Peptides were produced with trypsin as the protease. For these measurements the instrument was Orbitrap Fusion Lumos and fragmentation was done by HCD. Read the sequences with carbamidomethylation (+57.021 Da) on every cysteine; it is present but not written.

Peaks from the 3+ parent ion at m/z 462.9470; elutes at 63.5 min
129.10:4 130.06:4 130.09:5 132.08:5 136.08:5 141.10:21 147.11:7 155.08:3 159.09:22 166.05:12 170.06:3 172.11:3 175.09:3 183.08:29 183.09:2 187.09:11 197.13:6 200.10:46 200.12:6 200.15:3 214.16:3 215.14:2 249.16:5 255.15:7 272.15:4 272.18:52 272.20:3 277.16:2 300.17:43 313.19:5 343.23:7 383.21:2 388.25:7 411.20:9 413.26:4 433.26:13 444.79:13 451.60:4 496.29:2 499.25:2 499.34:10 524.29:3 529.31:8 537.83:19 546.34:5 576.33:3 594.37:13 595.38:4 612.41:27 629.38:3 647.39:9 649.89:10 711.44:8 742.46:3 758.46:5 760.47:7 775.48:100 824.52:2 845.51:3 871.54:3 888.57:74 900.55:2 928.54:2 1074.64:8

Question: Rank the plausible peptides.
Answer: AQLWIYLRPVK
Assignment confidence: 99%

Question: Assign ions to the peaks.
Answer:
- 129.10: y1-H2O
- 130.09: y1-NH3
- 136.08: Y immonium
- 147.11: y1
- 159.09: W immonium
- 172.11: a2
- 183.08: b2-NH3
- 197.13: internal-PV
- 200.10: b2
- 249.16: internal-IY-CO
- 272.18: internal-LW-CO
- 277.16: internal-IY
- 300.17: internal-LW
- 313.19: b3
- 343.23: y3
- 388.25: y6++
- 413.26: internal-LWI
- 444.79: y7++
- 499.34: y4
- 529.31: y8-NH3++
- 537.83: y8++
- 546.34: internal-IYLR
- 594.37: y9++
- 612.41: y5
- 649.89: y10-NH3++
- 758.46: y6-NH3
- 775.48: y6
- 871.54: y7-NH3
- 888.57: y7
- 1074.64: y8

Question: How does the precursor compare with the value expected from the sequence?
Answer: The deviation from the calculated m/z of 462.9467 is +0.6 ppm.